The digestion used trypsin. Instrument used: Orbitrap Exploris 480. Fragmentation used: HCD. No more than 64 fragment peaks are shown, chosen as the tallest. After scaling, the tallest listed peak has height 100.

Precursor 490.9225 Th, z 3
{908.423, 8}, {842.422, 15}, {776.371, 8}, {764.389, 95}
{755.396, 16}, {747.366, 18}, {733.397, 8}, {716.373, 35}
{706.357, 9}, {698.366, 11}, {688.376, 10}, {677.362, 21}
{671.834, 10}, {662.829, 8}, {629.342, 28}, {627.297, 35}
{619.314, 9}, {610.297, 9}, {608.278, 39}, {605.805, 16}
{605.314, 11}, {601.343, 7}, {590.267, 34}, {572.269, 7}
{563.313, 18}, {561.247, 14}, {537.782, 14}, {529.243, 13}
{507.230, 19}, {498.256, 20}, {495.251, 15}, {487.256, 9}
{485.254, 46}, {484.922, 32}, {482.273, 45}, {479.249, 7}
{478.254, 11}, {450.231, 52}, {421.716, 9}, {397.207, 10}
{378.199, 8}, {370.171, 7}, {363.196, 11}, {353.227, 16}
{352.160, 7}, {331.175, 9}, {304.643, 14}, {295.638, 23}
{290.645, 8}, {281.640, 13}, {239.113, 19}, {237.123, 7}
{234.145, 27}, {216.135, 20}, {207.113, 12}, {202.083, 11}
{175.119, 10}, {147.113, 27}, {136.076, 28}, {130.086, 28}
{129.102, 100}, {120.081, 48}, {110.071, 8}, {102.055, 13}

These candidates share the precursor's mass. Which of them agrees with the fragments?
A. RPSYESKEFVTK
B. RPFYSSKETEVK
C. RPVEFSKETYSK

C
The counts of b and y ions that match are 2 for A, 5 for B and 18 for C.

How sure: 99%
Marked peaks: y1-H2O = 129.102, F immonium = 120.081, precursor-NH3^3+ = 485.254, b4 = 482.273, b6 = 716.373, y5 = 627.297, precursor-H2O^3+ = 484.922, b5 = 629.342, y1-NH3 = 130.086, Y immonium = 136.076, y2 = 234.145, y1 = 147.113, y2-H2O = 216.135, y4 = 498.256, b3 = 353.227, y6 = 755.396, y7 = 842.422, y8^2+ = 495.251, b9^2+ = 537.782, E immonium = 102.055, b6-H2O = 698.366, b8-H2O^2+ = 478.254, y3 = 397.207, a6 = 688.376, b8^2+ = 487.256, y7^2+ = 421.716, b10^2+ = 619.314, b11^2+ = 662.829, y6^2+ = 378.199, a5 = 601.343
Likely also present: HTPGNTVSNLSSTR (3+), giving y1 = 175.119, b2 = 239.113, y3 = 363.196, y4 = 450.231, b5 = 507.230, y5 = 563.313, b6 = 608.278, y6 = 677.362, y7 = 764.389, b9 = 908.423